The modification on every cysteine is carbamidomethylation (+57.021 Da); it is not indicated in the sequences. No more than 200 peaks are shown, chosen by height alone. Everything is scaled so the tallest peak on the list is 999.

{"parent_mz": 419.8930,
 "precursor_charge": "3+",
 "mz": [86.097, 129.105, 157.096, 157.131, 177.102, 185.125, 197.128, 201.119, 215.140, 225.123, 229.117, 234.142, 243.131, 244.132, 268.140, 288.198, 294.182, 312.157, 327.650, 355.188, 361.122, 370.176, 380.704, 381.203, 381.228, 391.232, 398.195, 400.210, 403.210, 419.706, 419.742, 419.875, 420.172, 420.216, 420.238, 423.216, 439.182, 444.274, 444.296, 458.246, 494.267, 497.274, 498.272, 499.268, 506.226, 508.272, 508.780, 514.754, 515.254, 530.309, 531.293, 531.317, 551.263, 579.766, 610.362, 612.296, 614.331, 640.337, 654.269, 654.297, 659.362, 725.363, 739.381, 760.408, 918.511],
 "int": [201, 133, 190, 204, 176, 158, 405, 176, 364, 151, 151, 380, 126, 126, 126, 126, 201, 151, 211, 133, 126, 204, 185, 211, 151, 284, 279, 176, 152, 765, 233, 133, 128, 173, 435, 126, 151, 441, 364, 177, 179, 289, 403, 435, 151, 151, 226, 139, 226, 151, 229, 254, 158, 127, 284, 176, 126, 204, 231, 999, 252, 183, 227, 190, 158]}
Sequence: EIPSATQSPISK - 99%
Modified residues: none | Formula: C54H92N14O20 | Monoisotopic mass: 1256.6612 Da | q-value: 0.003 | Protein match: Myb-binding protein 1A (MYBBP1A, Q9BQG0) | Position in protein: 1156-1167 | Order taken from the database: E1-I2, P3-A5, P9-I10, S11-K12
Peak labels:
Imm-L/I: 86.097
a2: 215.140
b2-H2O: 225.123
y2: 234.142
b2: 243.131
y7 2+: 380.704
y4: 444.274
y10-H2O 2+: 499.268
y10 2+: 508.272
y5: 531.317
y6: 659.362
y7: 760.408

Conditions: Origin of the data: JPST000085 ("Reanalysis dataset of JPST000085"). Sample origin: Homo sapiens. Deep single-shot proteome profiling of a human induced pluripotent stem cell line using a two-meter monolithic silica C18 capillary column without prefractionation. There are no experimental groups; runs appear to be repeated analyses of three samples. Experimental condition: strain: 585A1 induced pluripotent stem cell line; material: cells. For digestion, trypsin was used. Instrument of acquisition: TripleTOF 5600.